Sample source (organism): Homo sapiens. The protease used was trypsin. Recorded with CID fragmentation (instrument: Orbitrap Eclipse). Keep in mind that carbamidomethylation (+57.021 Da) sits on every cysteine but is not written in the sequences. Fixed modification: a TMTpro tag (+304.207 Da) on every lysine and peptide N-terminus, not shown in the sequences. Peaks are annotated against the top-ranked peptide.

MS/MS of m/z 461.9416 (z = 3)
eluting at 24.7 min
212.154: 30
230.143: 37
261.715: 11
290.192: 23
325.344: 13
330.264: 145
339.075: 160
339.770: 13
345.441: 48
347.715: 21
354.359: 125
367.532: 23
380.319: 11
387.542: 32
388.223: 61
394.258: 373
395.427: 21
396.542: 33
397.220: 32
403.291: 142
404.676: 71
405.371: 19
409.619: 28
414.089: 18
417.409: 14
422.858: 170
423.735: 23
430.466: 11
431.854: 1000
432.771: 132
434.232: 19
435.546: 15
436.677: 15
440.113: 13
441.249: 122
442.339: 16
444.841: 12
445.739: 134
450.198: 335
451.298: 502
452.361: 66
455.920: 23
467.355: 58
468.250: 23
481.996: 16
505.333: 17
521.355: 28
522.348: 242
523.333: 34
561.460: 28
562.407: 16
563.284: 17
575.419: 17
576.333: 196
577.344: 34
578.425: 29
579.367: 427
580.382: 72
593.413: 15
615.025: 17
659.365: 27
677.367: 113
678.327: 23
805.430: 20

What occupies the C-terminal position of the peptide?
K, that is, lysine.

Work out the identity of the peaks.
y1 = 451.298, y2 = 522.348, y3 = 579.367, y3++ = 290.192, b3 = 576.333, b4 = 677.367, b5 = 805.430, y2-NH3 = 505.333, b4-H2O = 659.365, p-H2O+++ = 455.920, b3 iso1 = 577.344

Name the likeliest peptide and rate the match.
EAATQGAK
Match confidence: high

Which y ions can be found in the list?
y1, y2 and y3.